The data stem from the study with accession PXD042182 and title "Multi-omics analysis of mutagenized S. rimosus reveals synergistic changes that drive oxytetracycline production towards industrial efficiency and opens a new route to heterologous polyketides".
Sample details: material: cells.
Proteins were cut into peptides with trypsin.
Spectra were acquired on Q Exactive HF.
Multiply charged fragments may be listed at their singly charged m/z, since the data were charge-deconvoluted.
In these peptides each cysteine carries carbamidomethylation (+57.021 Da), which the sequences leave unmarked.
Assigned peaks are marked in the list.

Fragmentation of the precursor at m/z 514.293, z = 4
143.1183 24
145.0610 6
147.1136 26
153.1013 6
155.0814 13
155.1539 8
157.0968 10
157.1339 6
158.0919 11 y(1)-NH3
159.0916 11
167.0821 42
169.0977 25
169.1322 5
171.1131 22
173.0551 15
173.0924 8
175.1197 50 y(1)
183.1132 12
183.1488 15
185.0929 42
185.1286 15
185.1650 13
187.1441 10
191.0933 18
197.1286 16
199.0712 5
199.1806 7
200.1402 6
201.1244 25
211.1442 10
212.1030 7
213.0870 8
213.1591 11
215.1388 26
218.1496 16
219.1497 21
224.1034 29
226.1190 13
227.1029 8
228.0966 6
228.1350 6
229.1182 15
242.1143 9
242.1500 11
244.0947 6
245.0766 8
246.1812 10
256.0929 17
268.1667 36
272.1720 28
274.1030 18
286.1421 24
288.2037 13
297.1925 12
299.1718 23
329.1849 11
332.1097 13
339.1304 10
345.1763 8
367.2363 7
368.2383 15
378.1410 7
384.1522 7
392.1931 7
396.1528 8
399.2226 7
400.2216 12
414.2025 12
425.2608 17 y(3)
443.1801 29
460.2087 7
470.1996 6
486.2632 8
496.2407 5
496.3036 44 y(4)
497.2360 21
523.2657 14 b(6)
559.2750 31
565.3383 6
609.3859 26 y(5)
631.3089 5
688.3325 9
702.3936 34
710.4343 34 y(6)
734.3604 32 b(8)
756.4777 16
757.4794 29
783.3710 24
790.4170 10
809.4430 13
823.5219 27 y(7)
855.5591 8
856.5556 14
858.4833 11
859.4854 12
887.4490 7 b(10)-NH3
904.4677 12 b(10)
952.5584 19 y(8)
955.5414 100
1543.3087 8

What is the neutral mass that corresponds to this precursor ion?
2053.143 Da; that is (m/z − 1.00728) times 4.

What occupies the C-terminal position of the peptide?
That is arginine (R).

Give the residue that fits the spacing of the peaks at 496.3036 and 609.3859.
With a residue mass of 113.0841, leucine or isoleucine (L/I) matches the gap of 113.0823.

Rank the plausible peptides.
{"TGGHLGPNLGVVELTIALHR": "firm"}

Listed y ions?
y1, y3, y4, y5, y6, y7 and y8.

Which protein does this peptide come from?
1-deoxy-D-xylulose-5-phosphate synthase (dxs2, A0ABY3YX40), residues 39 to 58.